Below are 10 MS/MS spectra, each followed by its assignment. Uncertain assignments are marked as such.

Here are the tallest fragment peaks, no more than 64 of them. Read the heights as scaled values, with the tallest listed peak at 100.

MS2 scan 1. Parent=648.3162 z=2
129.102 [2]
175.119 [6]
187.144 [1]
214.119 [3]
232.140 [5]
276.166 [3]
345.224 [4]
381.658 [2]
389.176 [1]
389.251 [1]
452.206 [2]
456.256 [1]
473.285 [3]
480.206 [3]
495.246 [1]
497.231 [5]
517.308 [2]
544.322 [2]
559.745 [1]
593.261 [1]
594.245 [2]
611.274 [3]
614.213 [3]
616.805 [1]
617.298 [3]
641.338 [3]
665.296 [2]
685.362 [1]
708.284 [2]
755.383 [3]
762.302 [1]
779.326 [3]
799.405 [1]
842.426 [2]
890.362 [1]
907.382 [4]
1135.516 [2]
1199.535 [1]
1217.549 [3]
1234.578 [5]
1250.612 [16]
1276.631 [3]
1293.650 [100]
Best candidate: VNLENNAQITR plus an aluminium ion in place of three protons (+23.958 Da), site not determined
Confidence in the match: strong
Labelled peaks: y1 175.119 | b2 214.119 | y2 276.166 | y3 389.251 | a4 452.206 | b4 480.206 | y4 517.308 | b5 594.245 | y6-NH3 685.362 | b6 708.284 | b7-NH3 762.302 | b7 779.326 | y7-NH3 799.405 | b8-NH3 890.362 | b8 907.382

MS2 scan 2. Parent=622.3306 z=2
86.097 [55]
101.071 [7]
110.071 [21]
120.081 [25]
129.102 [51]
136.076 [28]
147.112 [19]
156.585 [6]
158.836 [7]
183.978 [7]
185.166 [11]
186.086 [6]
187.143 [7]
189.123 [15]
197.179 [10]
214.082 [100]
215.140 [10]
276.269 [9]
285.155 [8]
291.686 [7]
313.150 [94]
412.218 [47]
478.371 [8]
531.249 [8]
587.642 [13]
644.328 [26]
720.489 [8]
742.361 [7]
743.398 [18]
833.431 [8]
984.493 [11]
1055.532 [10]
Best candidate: [+27.9949]-GQVVIDKSEAVA
Confidence in the match: weak
Labelled peaks: imm(L/I) 86.097 | imm(Q) 101.071 | a2 186.086 | y2 189.123 | b2 214.082 | a3 285.155 | b3 313.150 | b4 412.218 | b9 984.493 | b10 1055.532

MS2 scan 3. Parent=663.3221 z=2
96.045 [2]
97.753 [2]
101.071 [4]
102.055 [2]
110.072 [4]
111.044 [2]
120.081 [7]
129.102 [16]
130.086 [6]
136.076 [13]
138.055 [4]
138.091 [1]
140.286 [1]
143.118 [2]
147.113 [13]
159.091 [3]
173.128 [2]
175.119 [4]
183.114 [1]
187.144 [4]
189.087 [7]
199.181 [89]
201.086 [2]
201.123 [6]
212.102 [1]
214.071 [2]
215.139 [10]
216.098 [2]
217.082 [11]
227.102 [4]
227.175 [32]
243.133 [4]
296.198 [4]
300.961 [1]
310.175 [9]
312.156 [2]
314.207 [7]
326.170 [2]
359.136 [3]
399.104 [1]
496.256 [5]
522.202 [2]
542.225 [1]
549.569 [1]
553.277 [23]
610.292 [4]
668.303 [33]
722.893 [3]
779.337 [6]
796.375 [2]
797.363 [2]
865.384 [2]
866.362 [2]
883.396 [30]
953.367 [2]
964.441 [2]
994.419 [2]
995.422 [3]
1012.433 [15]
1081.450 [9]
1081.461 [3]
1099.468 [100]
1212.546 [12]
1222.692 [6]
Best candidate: LLSESQN[+0.9840]GWYK
Confidence in the match: very strong
Labelled peaks: imm(Q) 101.071 | imm(E) 102.055 | y1-H2O 129.102 | y1-NH3 130.086 | imm(Y) 136.076 | y1 147.113 | imm(W) 159.091 | int. LS-CO 173.128 | int. LS-H2O 183.114 | int. SE-CO 189.087 | a2 199.181 | int. LS 201.123 | int. SQ 216.098 | int. SE 217.082 | b2 227.175 | b3-H2O 296.198 | y2 310.175 | b3 314.207 | int. N[+0.9840]GW 359.136 | y3 496.256 | int. N[+0.9840]GWY 522.202 | y4 553.277 | y5 668.303 | y6-NH3 779.337 | y7-H2O 865.384 | y7-NH3 866.362 | y7 883.396 | y8-H2O 994.419 | y8 1012.433 | y9-H2O 1081.461 | y9 1099.468 | y10 1212.546

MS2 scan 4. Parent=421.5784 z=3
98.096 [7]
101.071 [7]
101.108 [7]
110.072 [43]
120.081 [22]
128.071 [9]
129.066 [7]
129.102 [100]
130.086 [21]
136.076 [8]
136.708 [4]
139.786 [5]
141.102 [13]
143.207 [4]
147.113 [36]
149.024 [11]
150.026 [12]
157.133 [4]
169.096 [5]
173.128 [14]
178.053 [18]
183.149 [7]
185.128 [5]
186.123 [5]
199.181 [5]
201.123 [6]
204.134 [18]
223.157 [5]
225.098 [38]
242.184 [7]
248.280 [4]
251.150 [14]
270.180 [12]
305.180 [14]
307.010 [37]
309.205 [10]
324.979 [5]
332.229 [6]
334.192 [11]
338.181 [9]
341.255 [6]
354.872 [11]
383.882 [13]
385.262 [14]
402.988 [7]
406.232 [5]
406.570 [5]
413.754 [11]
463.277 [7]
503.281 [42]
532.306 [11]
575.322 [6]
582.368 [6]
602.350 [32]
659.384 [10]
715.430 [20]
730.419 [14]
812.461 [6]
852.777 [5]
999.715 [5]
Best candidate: ISHLTEHLK[+57.0215]K
Confidence in the match: moderate
Other candidates: ISHLTEH[+57.0215]LKK (very weak)
The fragments leave the site open.
Labelled peaks, assuming the first: imm(K) 101.108 | imm(H) 110.072 | y1-H2O 129.102 | y1-NH3 130.086 | y1 147.113 | a2 173.128 | b2 201.123 | y3^2+ 223.157 | y2 332.229 | b3 338.181 | y8^3+ 354.872 | y9^3+ 383.882 | y7^2+ 463.277 | y9^2+ 575.322 | y4 582.368 | y6 812.461

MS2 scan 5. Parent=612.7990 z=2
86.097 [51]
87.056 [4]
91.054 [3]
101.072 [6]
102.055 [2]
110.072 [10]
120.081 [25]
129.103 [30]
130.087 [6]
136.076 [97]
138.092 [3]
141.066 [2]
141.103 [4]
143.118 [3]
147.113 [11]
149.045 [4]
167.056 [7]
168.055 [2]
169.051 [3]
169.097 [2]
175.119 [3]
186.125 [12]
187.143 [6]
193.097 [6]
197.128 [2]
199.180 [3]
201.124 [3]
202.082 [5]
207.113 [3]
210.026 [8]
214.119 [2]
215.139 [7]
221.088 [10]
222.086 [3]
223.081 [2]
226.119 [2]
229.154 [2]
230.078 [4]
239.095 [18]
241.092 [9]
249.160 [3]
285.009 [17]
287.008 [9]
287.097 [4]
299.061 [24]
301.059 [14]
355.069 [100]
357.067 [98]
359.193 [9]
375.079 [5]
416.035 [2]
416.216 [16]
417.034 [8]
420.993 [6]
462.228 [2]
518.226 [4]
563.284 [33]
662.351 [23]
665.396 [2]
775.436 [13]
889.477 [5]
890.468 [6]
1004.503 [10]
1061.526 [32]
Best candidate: YGN[+0.9840]NIVFGPDK
Confidence in the match: weak
Other candidates: YGNN[+0.9840]IVFGPDK (very weak)
The fragments leave the site open.
Labelled peaks, assuming the first: imm(L/I) 86.097 | imm(N) 87.056 | imm(F) 120.081 | y1-H2O 129.103 | y1-NH3 130.087 | imm(Y) 136.076 | y1 147.113 | a2 193.097 | int. N[+0.9840]N-CO 202.082 | int. N[+0.9840]N 230.078 | int. GN[+0.9840]N 287.097 | y3 359.193 | y4 416.216 | y5 563.284 | y6 662.351 | y7 775.436 | y8 889.477 | y9 1004.503 | y10 1061.526

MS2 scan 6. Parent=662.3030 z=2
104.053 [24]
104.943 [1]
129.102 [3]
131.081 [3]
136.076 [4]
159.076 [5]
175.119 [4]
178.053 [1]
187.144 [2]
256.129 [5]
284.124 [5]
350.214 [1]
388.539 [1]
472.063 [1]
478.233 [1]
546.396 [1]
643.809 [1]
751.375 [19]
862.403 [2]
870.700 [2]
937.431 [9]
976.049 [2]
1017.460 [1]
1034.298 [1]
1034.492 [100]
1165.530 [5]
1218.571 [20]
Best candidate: SAMPE[+57.0215]GYVQER
Confidence in the match: moderate
Other candidates: SAMPEGYVQE[+57.0215]R (very weak)
The fragments leave the site open.
Labelled peaks, assuming the first: imm(M) 104.053 | a2 131.081 | imm(Y) 136.076 | b2 159.076 | y1 175.119 | int. PE[+57.0215]-CO 256.129 | int. PE[+57.0215] 284.124 | y6 751.375 | y7 937.431 | y8-NH3 1017.460 | y8 1034.492 | y9 1165.530

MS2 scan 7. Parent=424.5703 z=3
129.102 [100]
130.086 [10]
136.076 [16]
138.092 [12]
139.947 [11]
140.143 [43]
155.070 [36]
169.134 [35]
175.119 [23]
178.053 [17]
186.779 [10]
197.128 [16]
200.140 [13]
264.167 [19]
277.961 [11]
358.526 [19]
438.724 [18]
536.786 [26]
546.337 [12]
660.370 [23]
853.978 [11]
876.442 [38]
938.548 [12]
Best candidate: KAPVSEN[+0.9840]ELKR
Confidence in the match: moderate
Labelled peaks: y1 175.119 | b2 200.140 | y4-H2O^2+ 264.167 | y7^2+ 438.724 | y9^2+ 536.786 | y5 660.370 | y7 876.442

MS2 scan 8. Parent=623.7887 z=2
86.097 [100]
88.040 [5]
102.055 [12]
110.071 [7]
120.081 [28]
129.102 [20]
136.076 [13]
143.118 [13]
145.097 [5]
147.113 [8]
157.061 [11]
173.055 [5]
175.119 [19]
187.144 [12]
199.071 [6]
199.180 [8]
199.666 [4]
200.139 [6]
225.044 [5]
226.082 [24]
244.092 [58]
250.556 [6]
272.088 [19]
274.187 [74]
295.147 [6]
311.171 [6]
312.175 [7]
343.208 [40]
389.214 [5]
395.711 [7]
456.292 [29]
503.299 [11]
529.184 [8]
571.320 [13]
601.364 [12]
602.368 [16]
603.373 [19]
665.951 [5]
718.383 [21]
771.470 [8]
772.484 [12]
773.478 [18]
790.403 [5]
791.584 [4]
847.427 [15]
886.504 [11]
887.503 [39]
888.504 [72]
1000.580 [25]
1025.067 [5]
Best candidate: [+27.9949]-AGDQEFDLPAR
Confidence in the match: strong
Labelled peaks: imm(L/I) 86.097 | imm(D) 88.040 | imm(E) 102.055 | imm(F) 120.081 | b2 157.061 | int. GD 173.055 | y1 175.119 | a3 244.092 | b3 272.088 | y3 343.208 | y4 456.292 | b5 529.184 | y5 571.320 | y6 718.383 | y7 847.427

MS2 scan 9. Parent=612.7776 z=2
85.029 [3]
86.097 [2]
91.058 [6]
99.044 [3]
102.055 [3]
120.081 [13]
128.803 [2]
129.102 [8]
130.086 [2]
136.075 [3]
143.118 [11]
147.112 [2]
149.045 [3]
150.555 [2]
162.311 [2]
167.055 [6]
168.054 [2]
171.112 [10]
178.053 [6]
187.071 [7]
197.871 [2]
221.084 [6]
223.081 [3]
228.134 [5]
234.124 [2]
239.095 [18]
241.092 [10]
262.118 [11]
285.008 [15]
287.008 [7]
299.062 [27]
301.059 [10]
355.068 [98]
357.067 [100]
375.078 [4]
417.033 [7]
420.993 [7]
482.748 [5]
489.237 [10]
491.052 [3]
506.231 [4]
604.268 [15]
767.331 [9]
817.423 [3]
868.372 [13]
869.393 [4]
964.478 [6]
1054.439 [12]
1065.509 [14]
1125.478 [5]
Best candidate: VAGETYN[+0.9840]ENAR
Confidence in the match: very strong
Labelled peaks: imm(E) 102.055 | imm(Y) 136.075 | a2 143.118 | b2 171.112 | b3 228.134 | y4 489.237 | y5 604.268 | y6 767.331 | y7 868.372 | y9 1054.439 | y10 1125.478

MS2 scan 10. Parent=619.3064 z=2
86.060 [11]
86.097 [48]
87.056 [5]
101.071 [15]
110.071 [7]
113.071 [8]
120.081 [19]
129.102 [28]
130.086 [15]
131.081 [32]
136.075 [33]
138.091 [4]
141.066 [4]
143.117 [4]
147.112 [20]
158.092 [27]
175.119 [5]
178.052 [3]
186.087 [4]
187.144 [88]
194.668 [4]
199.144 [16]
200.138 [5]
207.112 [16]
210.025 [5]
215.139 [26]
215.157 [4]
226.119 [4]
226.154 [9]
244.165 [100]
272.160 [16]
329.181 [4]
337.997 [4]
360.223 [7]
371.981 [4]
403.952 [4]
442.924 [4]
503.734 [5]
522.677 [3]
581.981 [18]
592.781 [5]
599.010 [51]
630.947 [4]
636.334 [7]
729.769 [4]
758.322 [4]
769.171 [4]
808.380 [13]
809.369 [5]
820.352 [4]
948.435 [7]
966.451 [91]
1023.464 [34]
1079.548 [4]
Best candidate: [+57.0215]-TLGTGDFENVK
Confidence in the match: weak
Labelled peaks: imm(L/I) 86.097 | imm(N) 87.056 | imm(F) 120.081 | y1-H2O 129.102 | y1-NH3 130.086 | a1 131.081 | y1 147.112 | a2 244.165 | b2 272.160 | b3 329.181 | y3 360.223 | y5 636.334 | y7 808.380 | y9-H2O 948.435 | y9 966.451

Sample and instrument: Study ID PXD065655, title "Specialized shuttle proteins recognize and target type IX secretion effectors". Source species: Flavobacterium johnsoniae. Proteins were proteolysed with trypsin. MS used: Q Exactive Plus. These are deconvoluted peaks, so an ion of higher charge, the precursor included, can appear at its 1+ m/z.